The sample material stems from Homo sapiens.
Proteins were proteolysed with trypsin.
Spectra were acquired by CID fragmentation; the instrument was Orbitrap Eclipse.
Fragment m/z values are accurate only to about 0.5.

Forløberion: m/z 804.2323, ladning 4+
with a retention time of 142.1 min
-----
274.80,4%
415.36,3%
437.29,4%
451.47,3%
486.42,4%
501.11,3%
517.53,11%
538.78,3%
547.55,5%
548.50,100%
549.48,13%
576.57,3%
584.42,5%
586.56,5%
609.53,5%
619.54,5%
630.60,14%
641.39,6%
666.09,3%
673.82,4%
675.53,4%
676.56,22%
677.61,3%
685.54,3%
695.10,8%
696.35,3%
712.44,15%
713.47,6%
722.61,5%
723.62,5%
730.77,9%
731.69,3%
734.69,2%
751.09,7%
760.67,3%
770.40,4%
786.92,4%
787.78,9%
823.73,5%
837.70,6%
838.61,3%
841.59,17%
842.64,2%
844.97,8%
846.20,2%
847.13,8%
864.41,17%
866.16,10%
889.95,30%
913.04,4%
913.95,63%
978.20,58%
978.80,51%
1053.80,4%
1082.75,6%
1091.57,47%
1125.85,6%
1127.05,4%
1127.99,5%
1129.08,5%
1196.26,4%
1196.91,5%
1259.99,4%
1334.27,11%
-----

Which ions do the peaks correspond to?
y1	451.47
y2	548.50
y2++	274.80
y3	619.54
y4	676.56
y7++	517.53
y9++	630.60
y10++	695.10
y17+++	844.97
b3	586.56
b8++	751.09
b10++	864.41
b11++	913.95
b12++	978.20
b14++	1091.57
b16++	1196.26
b19++	1334.27
y2 iso1	549.48
y4 iso1	677.61

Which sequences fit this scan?
[TMTpro]-APIPQK[TMTpro]QEILVEPEPLFGAPK[TMTpro]
Conf.: firm

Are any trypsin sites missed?
Number missed: 1, directly after K6.

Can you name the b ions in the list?
b3, b8, b10, b11, b12, b14, b16 and b19.

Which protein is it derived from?
UBX domain-containing protein 7 (UBXN7, O94888), residues 79 to 99.

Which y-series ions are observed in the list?
y1, y2, y3, y4, y7, y9, y10 and y17.